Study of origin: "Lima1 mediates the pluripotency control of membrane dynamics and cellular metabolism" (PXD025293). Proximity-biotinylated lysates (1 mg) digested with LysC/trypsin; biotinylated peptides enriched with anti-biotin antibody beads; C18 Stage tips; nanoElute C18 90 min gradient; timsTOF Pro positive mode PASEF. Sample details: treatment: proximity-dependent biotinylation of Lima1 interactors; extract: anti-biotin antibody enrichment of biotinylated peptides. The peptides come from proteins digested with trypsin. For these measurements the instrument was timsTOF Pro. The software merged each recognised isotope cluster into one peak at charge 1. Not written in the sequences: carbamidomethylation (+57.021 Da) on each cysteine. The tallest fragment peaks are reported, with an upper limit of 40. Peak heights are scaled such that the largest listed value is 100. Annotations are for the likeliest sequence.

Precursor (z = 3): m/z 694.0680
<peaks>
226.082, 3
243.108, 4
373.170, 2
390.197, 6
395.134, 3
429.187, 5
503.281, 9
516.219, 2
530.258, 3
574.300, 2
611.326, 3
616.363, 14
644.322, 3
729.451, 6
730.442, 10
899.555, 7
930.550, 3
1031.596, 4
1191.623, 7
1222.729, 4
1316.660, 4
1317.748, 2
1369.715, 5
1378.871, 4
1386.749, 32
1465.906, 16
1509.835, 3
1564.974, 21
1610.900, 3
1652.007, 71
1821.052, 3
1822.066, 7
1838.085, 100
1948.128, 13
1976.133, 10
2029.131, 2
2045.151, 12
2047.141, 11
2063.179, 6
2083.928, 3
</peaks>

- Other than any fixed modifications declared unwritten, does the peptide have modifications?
  Nope.

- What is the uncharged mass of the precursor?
  The calculation (m/z − 1.00728) × 3 returns 2079.182 Da.

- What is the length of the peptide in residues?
  Number of residues: 18.

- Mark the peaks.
  b2-NH3+ = 226.082, b2+ = 243.108, y3-NH3+ = 373.170, y3+ = 390.197, b3+ = 429.187, y4+ = 503.281, b4+ = 516.219, b11-NH3++ = 611.326, y5+ = 616.363, y6+ = 729.451, y8+ = 899.555, y12+ = 1378.871, y13+ = 1465.906, y14+ = 1564.974, y15+ = 1652.007, y16-NH3+ = 1821.052, y16+ = 1838.085, y17-H2O+ = 1948.128

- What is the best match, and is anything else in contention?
  1) NQWSVSRPLLGLILLNEK [99%]

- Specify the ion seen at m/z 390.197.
  The peak at m/z 390.197 is assigned to y3+, which represents the last 3 residues (NEK), charge 1+.